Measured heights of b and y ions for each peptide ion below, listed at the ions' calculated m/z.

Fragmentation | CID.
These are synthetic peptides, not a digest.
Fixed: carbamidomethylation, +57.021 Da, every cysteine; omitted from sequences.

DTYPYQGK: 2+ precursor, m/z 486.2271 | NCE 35
204.134,2% y2
217.082,14% b2
296.658,6% y5++
378.190,36% y6++
380.145,10% b3
428.714,5% y7++
477.198,25% b4
495.256,3% y4
592.309,100% y5
755.372,49% y6
768.320,2% b6
825.341,1% b7

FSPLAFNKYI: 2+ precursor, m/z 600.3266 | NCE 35
235.108,4% b2
295.165,7% y2
423.260,2% y3
445.245,4% b4
453.248,4% b8++
483.276,100% y8++
516.282,10% b5
526.792,15% y9++
534.779,39% b9++
537.303,6% y4
663.350,4% b6
684.372,13% y5
755.409,13% y6
777.393,2% b7
868.493,2% y7
905.488,11% b8
965.545,12% y8
1068.551,12% b9

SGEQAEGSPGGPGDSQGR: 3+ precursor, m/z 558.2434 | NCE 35
175.119,2% y1
232.140,5% y2
274.103,10% b3
358.670,100% y7++
360.199,9% y3
387.180,14% y8++
402.162,15% b4
415.691,12% y9++
447.231,20% y4
464.218,12% y10++
473.199,16% b5
507.734,7% y11++
536.244,15% y12++
562.258,5% y5
600.766,13% y13++
602.242,27% b6
619.279,8% y6
636.284,21% y14++
700.313,15% y15++
716.332,21% y7
746.295,5% b8
764.835,2% y16++
773.354,6% y8
793.346,3% y17++
830.375,8% y9
843.348,2% b9
957.391,3% b11

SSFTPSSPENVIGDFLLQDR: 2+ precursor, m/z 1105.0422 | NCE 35
418.204,6% y3
423.187,2% b4
531.289,10% y4
644.373,7% y5
645.346,2% y11++
694.304,3% b7
758.394,2% y13++
791.357,14% b8
801.910,3% y14++
893.952,100% y16++
906.468,6% y7
920.400,1% b9
944.476,26% y17++
963.489,48% y8
1034.443,1% b10
1076.573,29% y9
1133.511,6% b11
1175.642,6% y10
1246.595,10% b12
1289.685,6% y11
1303.616,1% b13
1418.727,5% y12
1515.780,39% y13
1565.712,2% b15
1602.812,7% y14
1678.796,3% b16
1689.844,2% y15
1786.897,13% y16
1791.880,3% b17
1919.938,1% b18

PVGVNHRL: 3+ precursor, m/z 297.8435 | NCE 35
197.128,3% b2
213.135,3% y3++
254.150,100% b3
270.156,3% y4++
288.203,7% y2
348.201,20% y6++
353.218,2% b4
380.714,2% b7++
397.735,20% y7++
425.262,2% y3

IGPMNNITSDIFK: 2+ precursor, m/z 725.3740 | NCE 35
294.181,4% y2
407.265,4% y3
513.249,1% b5
522.292,3% y4
609.324,6% y5
627.292,2% b6
640.321,100% y11++
668.832,31% y12++
710.372,21% y6
740.376,1% b7
823.456,8% y7
937.499,9% y8
1043.483,4% b10
1051.542,12% y9
1156.567,2% b11
1182.582,3% y10
1279.635,2% y11
1303.635,2% b12

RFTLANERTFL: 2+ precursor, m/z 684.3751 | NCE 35
279.170,12% y2
295.176,2% b5++
304.177,6% b2
352.198,4% b6++
405.224,8% b3
416.719,4% b7++
482.267,4% y8++
494.770,84% b8++
518.309,24% b4
532.790,2% y9++
536.319,100% y4
545.294,22% b9++
589.346,33% b5
606.325,18% y10++
618.828,88% b10++
665.362,12% y5
703.389,33% b6
779.405,14% y6
832.431,86% b7
850.442,29% y7
963.526,18% y8
1064.573,31% y9
1211.642,49% y10

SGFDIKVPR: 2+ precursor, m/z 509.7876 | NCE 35
175.119,8% y1
250.171,2% y4++
272.172,50% y2
292.129,9% b3
306.713,16% y5++
364.227,27% y6++
371.240,56% y3
407.156,65% b4
437.761,51% y7++
466.272,25% y8++
499.335,100% y4
520.240,23% b5
612.419,71% y5
648.335,7% b6
727.446,37% y6
747.404,39% b7
844.456,3% b8
874.515,2% y7

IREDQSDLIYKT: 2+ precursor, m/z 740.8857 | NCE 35
248.160,5% y2
411.224,8% y3
422.693,1% b7++
479.235,3% b8++
514.262,16% b4
524.308,2% y4
535.777,2% b9++
606.293,2% y10++
617.309,3% b10++
637.392,14% y5
642.321,2% b5
681.357,20% b11++
844.380,34% b7
957.464,23% b8
967.509,8% y8
1070.548,100% b9
1211.579,2% y10
1233.611,65% b10

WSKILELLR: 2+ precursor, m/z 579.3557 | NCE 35
175.119,3% y1
274.119,6% b2
288.203,5% y2
379.216,2% b6++
401.287,18% y3
402.214,15% b3
435.758,2% b7++
442.800,75% y7++
486.316,21% y8++
492.300,1% b8++
515.298,33% b4
530.330,28% y4
628.382,7% b5
643.414,100% y5
756.498,88% y6
757.424,40% b6
870.508,3% b7
884.593,24% y7
971.625,12% y8
983.592,7% b8

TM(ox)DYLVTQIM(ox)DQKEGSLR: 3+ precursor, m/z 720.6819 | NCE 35
249.090,4% b2
364.117,6% b3
409.230,1% y7++
432.257,3% y4
466.743,2% y8++
527.181,6% b4
540.261,5% y9++
561.299,3% y5
596.803,7% y10++
640.265,6% b5
660.832,4% y11++
689.394,4% y6
711.356,26% y12++
739.333,4% b6
760.891,40% y13++
817.453,41% y7
898.964,26% y15++
932.480,1% y8
956.478,100% y16++
968.439,1% b8
1029.995,3% y17++

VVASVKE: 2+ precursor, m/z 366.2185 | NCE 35
148.060,3% y1
199.144,39% b2
270.181,4% b3
316.684,1% y6++
357.213,11% b4
375.224,1% y3
456.282,2% b5
462.256,7% y4
533.293,100% y5
584.377,4% b6
632.361,3% y6